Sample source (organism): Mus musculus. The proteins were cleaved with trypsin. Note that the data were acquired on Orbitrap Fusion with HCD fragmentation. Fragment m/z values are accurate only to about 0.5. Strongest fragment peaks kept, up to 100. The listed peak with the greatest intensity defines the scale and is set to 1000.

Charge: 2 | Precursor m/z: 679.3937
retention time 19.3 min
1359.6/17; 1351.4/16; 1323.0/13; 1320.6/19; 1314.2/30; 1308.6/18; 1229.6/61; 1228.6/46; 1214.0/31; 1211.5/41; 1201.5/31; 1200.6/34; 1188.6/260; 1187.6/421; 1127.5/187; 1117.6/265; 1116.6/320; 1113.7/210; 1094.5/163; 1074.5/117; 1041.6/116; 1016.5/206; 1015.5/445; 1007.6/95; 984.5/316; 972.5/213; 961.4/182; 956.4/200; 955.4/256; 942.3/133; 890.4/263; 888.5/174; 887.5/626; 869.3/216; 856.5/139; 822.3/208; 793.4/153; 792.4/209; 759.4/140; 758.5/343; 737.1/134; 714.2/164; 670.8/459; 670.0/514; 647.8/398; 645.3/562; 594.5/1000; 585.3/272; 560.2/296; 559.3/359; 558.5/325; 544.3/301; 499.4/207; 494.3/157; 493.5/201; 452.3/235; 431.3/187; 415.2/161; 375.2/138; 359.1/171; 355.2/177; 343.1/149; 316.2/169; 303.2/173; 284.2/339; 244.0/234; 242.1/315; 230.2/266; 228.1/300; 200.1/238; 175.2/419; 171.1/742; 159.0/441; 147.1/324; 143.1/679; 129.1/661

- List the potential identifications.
  AVATQELTLQRK 0.99

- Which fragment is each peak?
  y1-H2O = 129.1; a2 = 143.1; y1 = 147.1; b2 = 171.1; b3 = 242.1; y2 = 303.2; b4 = 343.1; y3 = 431.3; y8-H2O++ = 499.4; y4 = 544.3; y9++ = 559.3; y10++ = 594.5; y5 = 645.3; y6 = 758.5; y6 iso1 = 759.4; y7 = 887.5; y7 iso1 = 888.5; y8 = 1015.5; y8 iso1 = 1016.5; y9 = 1116.6; y9 iso1 = 1117.6; y10 = 1187.6; y10 iso1 = 1188.6; b11 = 1211.5

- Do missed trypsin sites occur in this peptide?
  Yes, 1; the enzyme did not cut after R11.